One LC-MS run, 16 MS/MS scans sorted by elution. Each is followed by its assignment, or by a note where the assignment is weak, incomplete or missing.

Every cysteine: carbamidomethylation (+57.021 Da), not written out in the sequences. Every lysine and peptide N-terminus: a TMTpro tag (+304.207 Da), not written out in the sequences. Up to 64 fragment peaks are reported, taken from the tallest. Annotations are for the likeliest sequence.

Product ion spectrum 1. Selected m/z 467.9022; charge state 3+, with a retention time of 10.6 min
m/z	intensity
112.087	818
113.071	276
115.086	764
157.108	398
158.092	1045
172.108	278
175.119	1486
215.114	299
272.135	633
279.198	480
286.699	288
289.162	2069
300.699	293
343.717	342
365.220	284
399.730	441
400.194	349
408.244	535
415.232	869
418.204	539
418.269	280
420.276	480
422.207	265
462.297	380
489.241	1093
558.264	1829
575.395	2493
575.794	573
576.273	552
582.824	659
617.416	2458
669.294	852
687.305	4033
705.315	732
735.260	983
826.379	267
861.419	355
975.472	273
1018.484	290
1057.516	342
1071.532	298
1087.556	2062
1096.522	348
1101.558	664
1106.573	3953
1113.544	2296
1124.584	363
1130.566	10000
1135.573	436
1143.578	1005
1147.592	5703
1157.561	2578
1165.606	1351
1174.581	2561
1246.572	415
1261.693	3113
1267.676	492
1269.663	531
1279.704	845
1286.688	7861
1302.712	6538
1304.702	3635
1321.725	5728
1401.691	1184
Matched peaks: 175.12 -> y1+, 289.16 -> y3+, 418.20 -> y4+, 489.24 -> y5+, 617.42 -> b2+, 1113.54 -> b6+, 157.11 -> y1-H2O+, 158.09 -> y1-NH3+, 215.11 -> y2-NH3+, 272.14 -> y3-NH3+, 400.19 -> y4-H2O+, 558.26 -> y6-H3PO4+, 687.31 -> y7-H3PO4+, 422.21 -> y8-H3PO4++, 300.70 -> b2-NH3++, 365.22 -> b3-NH3++, 408.24 -> b4-H3PO4++, 1401.69 -> precursor+, 112.09 -> Imm-R-NH3
Putative IDs:
1. RRES(+79.97)AEGGR: 99%

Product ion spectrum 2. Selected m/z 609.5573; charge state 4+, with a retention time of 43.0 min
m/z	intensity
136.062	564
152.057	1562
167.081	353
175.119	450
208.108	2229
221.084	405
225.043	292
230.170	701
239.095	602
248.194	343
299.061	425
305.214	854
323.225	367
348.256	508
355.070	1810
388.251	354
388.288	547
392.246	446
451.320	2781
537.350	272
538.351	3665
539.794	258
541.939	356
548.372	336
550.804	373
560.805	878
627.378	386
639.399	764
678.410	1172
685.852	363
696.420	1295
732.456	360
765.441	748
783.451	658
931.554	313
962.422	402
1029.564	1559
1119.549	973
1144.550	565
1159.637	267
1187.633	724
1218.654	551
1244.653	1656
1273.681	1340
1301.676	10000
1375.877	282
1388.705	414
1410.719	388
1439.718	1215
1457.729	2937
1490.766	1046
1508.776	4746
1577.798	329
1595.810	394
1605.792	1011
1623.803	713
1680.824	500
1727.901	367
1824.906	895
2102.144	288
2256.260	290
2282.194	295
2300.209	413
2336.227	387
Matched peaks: 451.32 -> y1+, 538.35 -> y2+, 639.40 -> y3+, 696.42 -> y4+, 783.45 -> y5+, 1029.56 -> b6+, 550.80 -> b7++, 1187.63 -> b8+, 1244.65 -> b9+, 1301.68 -> b10+, 1388.71 -> b11+, 678.41 -> y4-H2O+, 765.44 -> y5-H2O+, 685.85 -> b11-H2O++, 1457.73 -> b12-H3PO4+, 1159.64 -> a8+, 1273.68 -> a10+, 305.21 -> intact tag
Putative IDs:
1. VQRPEDASGGSS(+79.97)PSGTSK: 80%
2. VQRPEDASGGS(+79.97)SPSGTSK: 20%
The peaks do not settle the modification site.

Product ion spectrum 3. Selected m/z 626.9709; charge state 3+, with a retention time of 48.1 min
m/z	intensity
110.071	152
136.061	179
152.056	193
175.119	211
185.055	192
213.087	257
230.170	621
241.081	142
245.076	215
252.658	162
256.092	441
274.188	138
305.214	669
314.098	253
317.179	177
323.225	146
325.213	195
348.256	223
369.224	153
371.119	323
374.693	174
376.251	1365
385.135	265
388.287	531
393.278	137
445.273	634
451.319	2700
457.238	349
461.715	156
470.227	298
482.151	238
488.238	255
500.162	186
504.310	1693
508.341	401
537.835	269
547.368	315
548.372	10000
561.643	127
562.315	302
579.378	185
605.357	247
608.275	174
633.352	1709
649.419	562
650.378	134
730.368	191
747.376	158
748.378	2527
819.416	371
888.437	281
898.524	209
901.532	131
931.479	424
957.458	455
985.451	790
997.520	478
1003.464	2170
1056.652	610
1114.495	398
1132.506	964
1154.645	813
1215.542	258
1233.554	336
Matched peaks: 451.32 -> y1+, 548.37 -> y2+, 649.42 -> y3+, 325.21 -> y3++, 376.25 -> b1+, 504.31 -> b2+, 633.35 -> b3+, 748.38 -> b4+, 819.42 -> b5+, 1114.50 -> y7-NH3+, 730.37 -> b4-H2O+, 888.44 -> b6-H3PO4+, 1003.46 -> b7-H3PO4+, 1132.51 -> b8-H3PO4+, 1233.55 -> b9-H3PO4+, 348.26 -> a1+, 605.36 -> a3+, 245.08 -> int ED, 305.21 -> intact tag
Putative IDs:
1. AQEDAS(+79.97)DETPK: 99%

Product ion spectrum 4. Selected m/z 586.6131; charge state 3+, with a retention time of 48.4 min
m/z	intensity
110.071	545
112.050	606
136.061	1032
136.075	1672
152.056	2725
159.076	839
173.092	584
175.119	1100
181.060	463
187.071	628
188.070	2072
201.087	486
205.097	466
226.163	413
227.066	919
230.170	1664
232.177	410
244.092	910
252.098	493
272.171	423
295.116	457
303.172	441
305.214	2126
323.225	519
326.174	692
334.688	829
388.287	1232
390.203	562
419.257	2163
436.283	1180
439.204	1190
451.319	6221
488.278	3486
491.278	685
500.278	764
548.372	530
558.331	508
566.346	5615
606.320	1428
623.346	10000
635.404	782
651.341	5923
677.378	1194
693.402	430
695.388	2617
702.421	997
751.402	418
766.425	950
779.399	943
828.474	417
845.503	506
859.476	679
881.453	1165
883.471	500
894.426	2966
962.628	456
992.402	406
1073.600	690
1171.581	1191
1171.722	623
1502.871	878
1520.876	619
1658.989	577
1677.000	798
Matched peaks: 451.32 -> y1+, 226.16 -> y1++, 566.35 -> y2+, 695.39 -> y3+, 766.43 -> y4+, 881.45 -> y5+, 419.26 -> b1+, 992.40 -> b5+, 677.38 -> y3-H2O+, 488.28 -> b2-H3PO4+, 651.34 -> b3-H3PO4+, 779.40 -> b4-H3PO4+, 894.43 -> b5-H3PO4+, 159.08 -> int DA-CO, 173.09 -> int AE-CO, 187.07 -> int DA, 201.09 -> int AE, 244.09 -> int QD, 136.08 -> Imm-Y, 305.21 -> intact tag
Putative IDs:
1. NS(+79.97)YQDAEDK: 99%

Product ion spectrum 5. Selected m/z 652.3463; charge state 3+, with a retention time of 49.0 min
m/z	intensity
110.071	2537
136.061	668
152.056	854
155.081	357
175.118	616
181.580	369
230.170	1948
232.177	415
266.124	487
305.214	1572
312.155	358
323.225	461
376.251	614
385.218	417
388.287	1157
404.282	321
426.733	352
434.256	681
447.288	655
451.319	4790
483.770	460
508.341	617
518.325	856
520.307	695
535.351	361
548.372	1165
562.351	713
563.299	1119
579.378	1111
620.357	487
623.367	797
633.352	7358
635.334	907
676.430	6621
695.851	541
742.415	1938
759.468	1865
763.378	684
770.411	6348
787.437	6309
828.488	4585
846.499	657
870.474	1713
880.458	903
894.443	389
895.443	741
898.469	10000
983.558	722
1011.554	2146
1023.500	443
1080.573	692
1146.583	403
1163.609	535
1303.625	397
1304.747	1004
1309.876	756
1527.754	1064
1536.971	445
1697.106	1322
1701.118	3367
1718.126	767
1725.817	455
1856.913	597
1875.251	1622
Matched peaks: 451.32 -> y1+, 579.38 -> y2+, 676.43 -> y3+, 376.25 -> b1+, 447.29 -> b2+, 518.33 -> b3+, 633.35 -> b4+, 770.41 -> b5+, 898.47 -> b6+, 1011.55 -> b7+, 562.35 -> y2-NH3+, 759.47 -> y4-H3PO4+, 846.50 -> y5-H3PO4+, 880.46 -> b6-H2O+, 1080.57 -> b8-H2O+, 742.42 -> a5+, 870.47 -> a6+, 983.56 -> a7+, 266.12 -> int HQ, 110.07 -> Imm-H, 305.21 -> intact tag
Putative IDs:
1. AAADHQLST(+79.97)PQK: 90%
2. AAADHQLS(+79.97)TPQK: 10%
The peaks do not settle the modification site.

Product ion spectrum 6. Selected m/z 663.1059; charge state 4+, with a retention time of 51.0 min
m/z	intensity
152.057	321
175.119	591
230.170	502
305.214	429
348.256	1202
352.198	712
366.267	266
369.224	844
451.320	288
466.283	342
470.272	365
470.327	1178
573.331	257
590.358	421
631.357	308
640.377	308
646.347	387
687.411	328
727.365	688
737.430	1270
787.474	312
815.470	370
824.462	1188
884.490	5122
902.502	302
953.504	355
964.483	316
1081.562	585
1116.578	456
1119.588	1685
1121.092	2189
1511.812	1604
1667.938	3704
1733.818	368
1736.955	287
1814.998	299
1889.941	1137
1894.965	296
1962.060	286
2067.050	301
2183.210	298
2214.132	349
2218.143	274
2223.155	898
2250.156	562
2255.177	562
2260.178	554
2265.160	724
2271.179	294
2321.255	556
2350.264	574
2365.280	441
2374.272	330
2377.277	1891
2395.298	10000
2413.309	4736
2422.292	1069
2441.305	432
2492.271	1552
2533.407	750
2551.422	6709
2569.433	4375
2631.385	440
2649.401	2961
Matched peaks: 175.12 -> y1+, 369.22 -> y3+, 470.27 -> y4+, 640.38 -> y6+, 737.43 -> y7+, 824.46 -> y8+, 953.50 -> y9+, 1081.56 -> y10+, 1667.94 -> y13+, 590.36 -> b2+, 687.41 -> b3+, 815.47 -> b4+, 2067.05 -> b13+, 352.20 -> y3-NH3+, 1736.96 -> y14-H3PO4+, 1962.06 -> y16-H3PO4+, 573.33 -> b2-NH3+, 884.49 -> b5-H3PO4+, 1815.00 -> b11-H3PO4+, 1894.97 -> b11-H2O+, 2183.21 -> b15-H3PO4+, 787.47 -> a4+, 2649.40 -> precursor+, 305.21 -> intact tag
Putative IDs:
1. ERPQS(+79.97)PGKQESPGITPPR: 99%

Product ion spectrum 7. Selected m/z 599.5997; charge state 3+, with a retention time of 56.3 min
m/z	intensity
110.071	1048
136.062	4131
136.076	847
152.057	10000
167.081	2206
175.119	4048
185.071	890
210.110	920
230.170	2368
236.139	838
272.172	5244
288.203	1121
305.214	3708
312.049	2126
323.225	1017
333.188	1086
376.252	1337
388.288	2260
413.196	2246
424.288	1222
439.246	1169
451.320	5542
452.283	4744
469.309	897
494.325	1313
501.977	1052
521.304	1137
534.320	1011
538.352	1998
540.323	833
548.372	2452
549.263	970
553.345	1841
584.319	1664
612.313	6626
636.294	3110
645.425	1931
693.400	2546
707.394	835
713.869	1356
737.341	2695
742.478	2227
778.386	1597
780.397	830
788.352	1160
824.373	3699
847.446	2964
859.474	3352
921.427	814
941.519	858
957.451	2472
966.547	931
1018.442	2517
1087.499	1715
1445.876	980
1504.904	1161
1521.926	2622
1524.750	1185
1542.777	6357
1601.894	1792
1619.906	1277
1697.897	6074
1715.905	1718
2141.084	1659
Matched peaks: 175.12 -> y1+, 333.19 -> y3+, 549.26 -> y5+, 636.29 -> y6+, 737.34 -> y7+, 824.37 -> y8+, 921.43 -> y9+, 452.28 -> b1+, 612.31 -> b2+, 1087.50 -> y11-H3PO4+, 778.39 -> b4-H3PO4+, 424.29 -> a1+, 584.32 -> a2+, 305.21 -> intact tag
Putative IDs:
1. FCPS(+79.97)PSTSSEGTR: 99%

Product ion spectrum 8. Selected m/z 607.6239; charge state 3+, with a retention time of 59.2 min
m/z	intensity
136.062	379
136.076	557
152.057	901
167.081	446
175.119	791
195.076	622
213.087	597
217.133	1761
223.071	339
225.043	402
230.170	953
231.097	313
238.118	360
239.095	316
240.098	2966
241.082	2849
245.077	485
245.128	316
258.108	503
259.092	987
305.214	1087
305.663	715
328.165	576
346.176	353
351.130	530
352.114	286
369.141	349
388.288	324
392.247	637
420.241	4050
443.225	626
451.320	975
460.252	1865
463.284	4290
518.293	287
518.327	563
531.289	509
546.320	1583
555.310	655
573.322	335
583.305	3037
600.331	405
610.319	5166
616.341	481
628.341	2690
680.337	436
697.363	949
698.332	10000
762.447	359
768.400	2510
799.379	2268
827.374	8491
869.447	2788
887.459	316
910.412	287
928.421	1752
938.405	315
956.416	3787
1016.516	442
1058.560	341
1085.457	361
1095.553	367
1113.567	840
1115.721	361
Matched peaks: 175.12 -> y1+, 460.25 -> y4+, 531.29 -> y5+, 628.34 -> y6+, 392.25 -> b1+, 463.28 -> b2+, 610.32 -> b3+, 346.18 -> y3-NH3+, 443.23 -> y4-NH3+, 697.36 -> y7-H3PO4+, 768.40 -> y8-H3PO4+, 869.45 -> y9-H3PO4+, 1016.52 -> y10-H3PO4+, 1113.57 -> y11-H3PO4+, 546.32 -> b3-CH4SO+, 1095.55 -> b8-H3PO4+, 305.21 -> intact tag
Putative IDs:
1. SAM(+15.99)PFTAS(+79.97)PAPSTR: 98%

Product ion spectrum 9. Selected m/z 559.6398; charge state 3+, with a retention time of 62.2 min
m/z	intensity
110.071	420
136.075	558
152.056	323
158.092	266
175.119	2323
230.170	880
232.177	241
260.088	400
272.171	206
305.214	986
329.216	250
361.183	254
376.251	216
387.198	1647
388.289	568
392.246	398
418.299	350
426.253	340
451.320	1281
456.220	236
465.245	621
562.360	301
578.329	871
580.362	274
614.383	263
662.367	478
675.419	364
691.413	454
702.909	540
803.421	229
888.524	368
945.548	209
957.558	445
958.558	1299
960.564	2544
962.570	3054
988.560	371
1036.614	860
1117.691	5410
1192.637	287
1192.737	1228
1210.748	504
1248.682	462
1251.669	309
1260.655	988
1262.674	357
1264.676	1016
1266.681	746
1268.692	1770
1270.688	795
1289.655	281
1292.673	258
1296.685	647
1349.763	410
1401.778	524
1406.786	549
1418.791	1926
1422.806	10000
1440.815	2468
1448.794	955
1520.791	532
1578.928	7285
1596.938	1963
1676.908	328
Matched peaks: 175.12 -> y1+, 387.20 -> y3+, 465.25 -> b1+, 578.33 -> b2+, 691.41 -> b3+, 562.36 -> b4++, 158.09 -> y1-NH3+, 456.22 -> y4-H3PO4+, 888.52 -> y5-H3PO4+, 1192.74 -> b5-H3PO4+, 702.91 -> b7-H3PO4++, 1676.91 -> precursor+, 305.21 -> intact tag
Putative IDs:
1. CLIKS(+79.97)PDR: 90%

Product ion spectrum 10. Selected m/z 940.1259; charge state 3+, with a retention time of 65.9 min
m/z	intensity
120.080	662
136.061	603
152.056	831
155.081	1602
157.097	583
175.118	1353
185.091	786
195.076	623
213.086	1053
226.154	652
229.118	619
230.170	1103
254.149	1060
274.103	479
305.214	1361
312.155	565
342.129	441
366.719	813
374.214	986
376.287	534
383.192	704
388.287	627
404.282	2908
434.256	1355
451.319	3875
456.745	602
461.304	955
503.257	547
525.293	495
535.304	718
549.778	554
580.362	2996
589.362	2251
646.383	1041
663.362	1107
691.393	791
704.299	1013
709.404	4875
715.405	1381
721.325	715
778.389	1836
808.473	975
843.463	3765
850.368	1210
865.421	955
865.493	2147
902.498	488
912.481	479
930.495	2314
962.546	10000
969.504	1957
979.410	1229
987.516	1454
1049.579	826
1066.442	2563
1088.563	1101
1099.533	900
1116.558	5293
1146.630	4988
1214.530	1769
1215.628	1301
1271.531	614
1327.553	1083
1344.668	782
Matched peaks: 451.32 -> y1+, 580.36 -> y2+, 709.40 -> y3+, 808.47 -> y4+, 865.49 -> y5+, 962.55 -> y6+, 1049.58 -> y7+, 525.29 -> y7++, 1146.63 -> y8+, 404.28 -> b1+, 461.30 -> b2+, 589.36 -> b3+, 646.38 -> b4+, 1214.53 -> b9+, 691.39 -> y3-H2O+, 715.41 -> b5-H3PO4+, 843.46 -> b6-H3PO4+, 930.50 -> b7-H3PO4+, 987.52 -> b8-H3PO4+, 1116.56 -> b9-H3PO4+, 1215.63 -> b10-H3PO4+, 1344.67 -> b11-H3PO4+, 376.29 -> a1+, 155.08 -> int PG, 157.10 -> int GV, 185.09 -> int PS, 229.12 -> int EV, 254.15 -> int PGV, 274.10 -> int SGE, 383.19 -> int PGVE, 305.21 -> intact tag
Putative IDs:
1. VGQGS(+79.97)QSGEVETEPSPGVEEK: 85%
2. VGQGSQS(+79.97)GEVETEPSPGVEEK: 15%
The peaks do not settle the modification site.

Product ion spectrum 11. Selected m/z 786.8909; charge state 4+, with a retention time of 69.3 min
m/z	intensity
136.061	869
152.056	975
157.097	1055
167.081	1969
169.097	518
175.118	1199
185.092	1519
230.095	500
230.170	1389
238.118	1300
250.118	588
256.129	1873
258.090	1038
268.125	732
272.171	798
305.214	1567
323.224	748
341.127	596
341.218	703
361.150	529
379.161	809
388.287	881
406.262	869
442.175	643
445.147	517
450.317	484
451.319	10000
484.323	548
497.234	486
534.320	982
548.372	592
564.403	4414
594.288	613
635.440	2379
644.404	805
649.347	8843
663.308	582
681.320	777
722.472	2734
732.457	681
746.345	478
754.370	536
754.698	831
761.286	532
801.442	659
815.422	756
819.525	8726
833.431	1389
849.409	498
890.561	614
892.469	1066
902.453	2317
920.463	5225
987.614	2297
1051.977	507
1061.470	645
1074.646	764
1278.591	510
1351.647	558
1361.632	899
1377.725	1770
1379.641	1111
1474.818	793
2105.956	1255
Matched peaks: 451.32 -> y1+, 564.40 -> y2+, 635.44 -> y3+, 722.47 -> y4+, 819.53 -> y5+, 890.56 -> y6+, 987.61 -> y7+, 1074.65 -> y8+, 406.26 -> b1+, 534.32 -> b2+, 649.35 -> b3+, 833.43 -> b5+, 920.46 -> b6+, 1278.59 -> b9+, 1379.64 -> b10+, 815.42 -> b5-H2O+, 902.45 -> b6-H2O+, 1361.63 -> b10-H2O+, 892.47 -> a6+, 1351.65 -> a10+, 157.10 -> int PS-CO, 167.08 -> int PS-H2O, 169.10 -> int PA, 185.09 -> int PS, 230.10 -> int PC-CO, 238.12 -> int SPA-H2O, 256.13 -> int SPA, 258.09 -> int PC, 305.21 -> intact tag
Putative IDs:
1. TQDPSSPCTTPS(+79.97)PTTQSPAPSAIK: 60%
2. TQDPSSPCTT(+79.97)PSPTTQSPAPSAIK: 20%
3. TQDPSSPCTTPSPT(+79.97)TQSPAPSAIK: 5%
4. TQDPSSPCTTPSPTT(+79.97)QSPAPSAIK: 5%
The peaks do not settle the modification site.

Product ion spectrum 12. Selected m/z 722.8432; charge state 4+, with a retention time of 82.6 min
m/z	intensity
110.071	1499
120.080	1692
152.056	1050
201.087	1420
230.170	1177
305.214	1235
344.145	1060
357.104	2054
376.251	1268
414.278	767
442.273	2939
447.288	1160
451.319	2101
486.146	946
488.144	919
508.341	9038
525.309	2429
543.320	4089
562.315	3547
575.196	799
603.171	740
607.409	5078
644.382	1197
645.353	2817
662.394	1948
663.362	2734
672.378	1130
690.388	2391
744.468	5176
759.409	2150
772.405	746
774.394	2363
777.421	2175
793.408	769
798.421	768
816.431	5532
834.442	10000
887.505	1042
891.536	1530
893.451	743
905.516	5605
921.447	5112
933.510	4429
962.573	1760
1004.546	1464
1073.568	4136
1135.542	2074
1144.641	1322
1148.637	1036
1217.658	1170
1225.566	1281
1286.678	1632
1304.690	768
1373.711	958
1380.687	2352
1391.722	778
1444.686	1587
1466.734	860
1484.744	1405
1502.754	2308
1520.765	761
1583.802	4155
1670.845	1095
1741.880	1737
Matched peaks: 451.32 -> y1+, 508.34 -> y2+, 607.41 -> y3+, 744.47 -> y4+, 891.54 -> y5+, 962.57 -> y6+, 1148.64 -> y8+, 442.27 -> b1+, 543.32 -> b2+, 690.39 -> b3+, 777.42 -> b4+, 834.44 -> b5+, 933.51 -> b6+, 1004.55 -> b7+, 1217.66 -> y9-H3PO4+, 1304.69 -> y10-H3PO4+, 1391.72 -> y11-H3PO4+, 1520.77 -> y12-H3PO4+, 525.31 -> b2-H2O+, 672.38 -> b3-H2O+, 759.41 -> b4-H2O+, 816.43 -> b5-H2O+, 1073.57 -> b8-H3PO4+, 414.28 -> a1+, 662.39 -> a3+, 905.52 -> a6+, 1444.69 -> precursor++, 201.09 -> int EA, 110.07 -> Imm-H, 120.08 -> Imm-F, 305.21 -> intact tag
Putative IDs:
1. HTFSGVAS(+79.97)VESSS(+79.97)GEAFHVGK: 60%
2. HTFSGVAS(+79.97)VESS(+79.97)SGEAFHVGK: 20%
3. HTFSGVAS(+79.97)VES(+79.97)SSGEAFHVGK: 10%
The peaks do not settle the modification site.

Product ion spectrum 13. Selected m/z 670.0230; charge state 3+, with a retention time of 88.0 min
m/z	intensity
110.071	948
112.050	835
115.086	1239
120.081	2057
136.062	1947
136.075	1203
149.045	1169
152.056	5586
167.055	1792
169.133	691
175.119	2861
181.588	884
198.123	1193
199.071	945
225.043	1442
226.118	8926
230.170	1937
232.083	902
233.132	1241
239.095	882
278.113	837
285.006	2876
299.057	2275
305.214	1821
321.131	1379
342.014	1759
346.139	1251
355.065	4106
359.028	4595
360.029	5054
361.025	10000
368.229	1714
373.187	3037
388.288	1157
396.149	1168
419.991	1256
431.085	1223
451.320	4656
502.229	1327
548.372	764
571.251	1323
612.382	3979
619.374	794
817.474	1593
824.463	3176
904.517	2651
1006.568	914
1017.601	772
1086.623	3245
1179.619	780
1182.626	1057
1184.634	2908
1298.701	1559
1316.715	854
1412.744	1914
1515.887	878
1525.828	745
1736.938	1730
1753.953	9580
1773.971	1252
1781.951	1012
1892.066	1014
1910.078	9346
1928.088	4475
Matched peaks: 175.12 -> y1+, 612.38 -> y5+, 824.46 -> y7+, 904.52 -> b5+, 1017.60 -> b6+, 368.23 -> y3-NH3+, 1006.57 -> y9-H3PO4+, 1086.62 -> b7-H3PO4+, 1298.70 -> b9-H3PO4+, 1412.74 -> b10-H3PO4+, 1525.83 -> b11-H3PO4+, 305.21 -> intact tag
Putative IDs:
1. RSNLELS(+79.97)PDNLPLR: 99%

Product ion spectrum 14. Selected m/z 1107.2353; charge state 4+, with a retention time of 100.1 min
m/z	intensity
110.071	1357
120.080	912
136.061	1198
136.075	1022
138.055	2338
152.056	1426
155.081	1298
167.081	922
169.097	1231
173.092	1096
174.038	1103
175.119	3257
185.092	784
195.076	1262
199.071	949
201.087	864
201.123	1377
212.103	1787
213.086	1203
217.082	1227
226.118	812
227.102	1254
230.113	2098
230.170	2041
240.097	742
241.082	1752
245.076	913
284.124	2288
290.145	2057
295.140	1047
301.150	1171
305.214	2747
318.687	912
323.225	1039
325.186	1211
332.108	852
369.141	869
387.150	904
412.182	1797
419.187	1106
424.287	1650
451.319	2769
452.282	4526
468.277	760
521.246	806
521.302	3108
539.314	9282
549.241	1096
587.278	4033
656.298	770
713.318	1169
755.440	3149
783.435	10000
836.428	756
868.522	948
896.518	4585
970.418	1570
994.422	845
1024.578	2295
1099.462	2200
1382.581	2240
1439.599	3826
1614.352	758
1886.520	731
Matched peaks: 175.12 -> y1+, 290.15 -> y2+, 419.19 -> y3+, 587.28 -> y5+, 452.28 -> b1+, 539.31 -> b2+, 783.44 -> b4+, 896.52 -> b5+, 1024.58 -> b6+, 656.30 -> y6-H3PO4+, 713.32 -> y7-H3PO4+, 970.42 -> y9-H3PO4+, 1099.46 -> y10-H3PO4+, 1382.58 -> y13-H3PO4+, 1439.60 -> y14-H3PO4+, 994.42 -> y19-H3PO4++, 521.30 -> b2-H2O+, 424.29 -> a1+, 755.44 -> a4+, 868.52 -> a5+, 155.08 -> int GP, 167.08 -> int SP-H2O, 169.10 -> int AP, 173.09 -> int TA, 185.09 -> int SP, 199.07 -> int DT-H2O, 201.09 -> int AE, 212.10 -> int QT-H2O, 217.08 -> int DT, 226.12 -> int GAP, 230.11 -> int QT, 245.08 -> int ED, 284.12 -> int PAD, 301.15 -> int QTA, 332.11 -> int DDT, 369.14 -> int QEE-H2O, 387.15 -> int QEE, 412.18 -> int PADQ, 549.24 -> int PADQH, 110.07 -> Imm-H, 120.08 -> Imm-F, 305.21 -> intact tag
Putative IDs:
1. FSPFLQTAEDDTQEEVAGAPADQHGPADEEQGS(+79.97)PAEDR: 90%

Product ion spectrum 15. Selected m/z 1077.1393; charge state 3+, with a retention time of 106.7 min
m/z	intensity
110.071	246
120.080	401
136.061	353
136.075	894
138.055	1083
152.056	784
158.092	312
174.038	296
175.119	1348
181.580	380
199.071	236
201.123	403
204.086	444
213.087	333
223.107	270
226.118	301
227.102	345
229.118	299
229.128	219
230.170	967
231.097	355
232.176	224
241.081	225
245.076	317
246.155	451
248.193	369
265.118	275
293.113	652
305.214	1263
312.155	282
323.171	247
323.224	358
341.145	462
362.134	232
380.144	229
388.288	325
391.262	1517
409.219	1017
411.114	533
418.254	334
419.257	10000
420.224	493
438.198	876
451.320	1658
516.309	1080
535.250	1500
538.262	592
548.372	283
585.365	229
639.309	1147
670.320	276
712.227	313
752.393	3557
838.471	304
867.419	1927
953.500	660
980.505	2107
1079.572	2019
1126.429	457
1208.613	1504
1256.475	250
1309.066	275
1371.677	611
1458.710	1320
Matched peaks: 175.12 -> y1+, 246.16 -> y2+, 409.22 -> y3+, 538.26 -> y4+, 639.31 -> y5+, 752.39 -> y6+, 867.42 -> y7+, 980.51 -> y8+, 1079.57 -> y9+, 1208.61 -> y10+, 1371.68 -> y11+, 1458.71 -> y12+, 419.26 -> b1+, 516.31 -> b2+, 838.47 -> b5+, 953.50 -> b6+, 158.09 -> y1-NH3+, 229.13 -> y2-NH3+, 391.26 -> a1+, 585.37 -> a3+, 201.12 -> int EV-CO, 213.09 -> int TE-H2O, 226.12 -> int PQ, 229.12 -> int EV, 231.10 -> int TE, 245.08 -> int DE, 265.12 -> int YE-CO, 293.11 -> int YE, 323.17 -> int PPQ, 341.15 -> int PQD, 362.13 -> int ESY-H2O, 380.14 -> int ESY, 420.22 -> int PPPQ, 438.20 -> int PPQD, 535.25 -> int PPPQD, 136.08 -> Imm-Y, 305.21 -> intact tag
Putative IDs:
1. NPPPQDYES(+79.97)DDESYEVLDLTEYAR: 50%
2. NPPPQDY(+79.97)ESDDESYEVLDLTEYAR: 45%
The peaks do not settle the modification site.

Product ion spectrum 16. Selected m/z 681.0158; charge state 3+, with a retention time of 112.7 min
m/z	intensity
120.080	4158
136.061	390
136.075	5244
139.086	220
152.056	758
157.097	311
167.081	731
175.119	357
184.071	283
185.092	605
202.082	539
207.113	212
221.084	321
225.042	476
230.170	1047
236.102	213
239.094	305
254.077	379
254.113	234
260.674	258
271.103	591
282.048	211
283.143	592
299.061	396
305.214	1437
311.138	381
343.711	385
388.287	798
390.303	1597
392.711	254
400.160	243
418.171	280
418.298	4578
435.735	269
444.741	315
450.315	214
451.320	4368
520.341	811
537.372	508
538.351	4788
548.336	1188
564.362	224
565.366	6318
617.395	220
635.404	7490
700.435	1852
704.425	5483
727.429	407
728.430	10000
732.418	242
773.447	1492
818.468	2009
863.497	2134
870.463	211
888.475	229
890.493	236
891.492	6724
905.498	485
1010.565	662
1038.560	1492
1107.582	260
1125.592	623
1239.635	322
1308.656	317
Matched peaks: 451.32 -> y1+, 538.35 -> y2+, 635.40 -> y3+, 418.30 -> b1+, 565.37 -> b2+, 728.43 -> b3+, 891.49 -> b4+, 1038.56 -> b5+, 1125.59 -> b6+, 1239.64 -> b7+, 520.34 -> y2-H2O+, 260.67 -> y2-H2O++, 617.40 -> y3-H2O+, 704.43 -> y4-H3PO4+, 818.47 -> y5-H3PO4+, 905.50 -> y6-H3PO4+, 1107.58 -> b6-H2O+, 1308.66 -> b8-H3PO4+, 390.30 -> a1+, 537.37 -> a2+, 700.44 -> a3+, 863.50 -> a4+, 1010.57 -> a5+, 157.10 -> int PS-CO, 167.08 -> int PS-H2O, 184.07 -> int SN-H2O, 185.09 -> int PS, 202.08 -> int SN, 282.05 -> int NS(+79.97), 283.14 -> int FY-CO, 311.14 -> int FY, 120.08 -> Imm-F, 136.08 -> Imm-Y, 305.21 -> intact tag
Putative IDs:
1. IFYYFSNS(+79.97)PSK: 99%

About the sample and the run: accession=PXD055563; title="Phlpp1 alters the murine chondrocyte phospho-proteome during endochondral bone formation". Sample source (organism): Mus musculus. Sample conditions: material: chondrocytes; extract: phosphopeptide enriched (Fe-NTA); fraction: 07. Proteolysis: trypsin. MS/MS acquired on Orbitrap Fusion Lumos.